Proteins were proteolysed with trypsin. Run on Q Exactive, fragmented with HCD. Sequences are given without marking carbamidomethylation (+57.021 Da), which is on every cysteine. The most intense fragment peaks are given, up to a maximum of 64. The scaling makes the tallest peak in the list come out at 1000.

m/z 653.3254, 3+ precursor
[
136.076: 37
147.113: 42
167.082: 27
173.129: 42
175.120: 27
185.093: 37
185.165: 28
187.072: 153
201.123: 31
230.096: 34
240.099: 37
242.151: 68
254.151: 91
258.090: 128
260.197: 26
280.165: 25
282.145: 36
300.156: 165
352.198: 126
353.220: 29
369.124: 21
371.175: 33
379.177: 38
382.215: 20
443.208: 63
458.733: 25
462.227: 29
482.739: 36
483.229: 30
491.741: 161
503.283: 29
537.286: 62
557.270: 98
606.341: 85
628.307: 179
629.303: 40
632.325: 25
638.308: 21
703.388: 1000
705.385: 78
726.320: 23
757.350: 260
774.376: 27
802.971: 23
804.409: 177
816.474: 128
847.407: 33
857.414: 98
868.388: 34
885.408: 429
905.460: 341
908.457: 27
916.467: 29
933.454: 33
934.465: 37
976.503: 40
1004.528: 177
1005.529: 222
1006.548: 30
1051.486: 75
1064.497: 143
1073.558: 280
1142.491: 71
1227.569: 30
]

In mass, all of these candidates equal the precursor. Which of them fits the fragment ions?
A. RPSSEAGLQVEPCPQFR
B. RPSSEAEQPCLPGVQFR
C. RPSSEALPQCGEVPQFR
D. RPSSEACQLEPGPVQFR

RPSSEAEQPCLPGVQFR (B). b and y ion matches: 3 for A, 16 for B, 3 for C and 5 for D.

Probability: 99%
Assignments: {"175.120": "y(1)", "606.341": "y(5)", "703.388": "y(6)", "352.198": "y(6)++", "816.474": "y(7)", "976.503": "y(8)", "1073.558": "y(9)", "537.286": "y(9)++", "557.270": "b(5)", "628.307": "b(6)", "757.350": "b(7)", "379.177": "b(7)++", "885.408": "b(8)", "443.208": "b(8)++", "491.741": "b(9)++", "1142.491": "b(10)", "868.388": "b(8)-NH3", "483.229": "b(9)-NH3++", "857.414": "a(8)", "167.082": "int. PS-H2O", "185.093": "int. PS", "230.096": "int. PC-CO", "254.151": "int. PGV", "258.090": "int. PC", "371.175": "int. PCL"}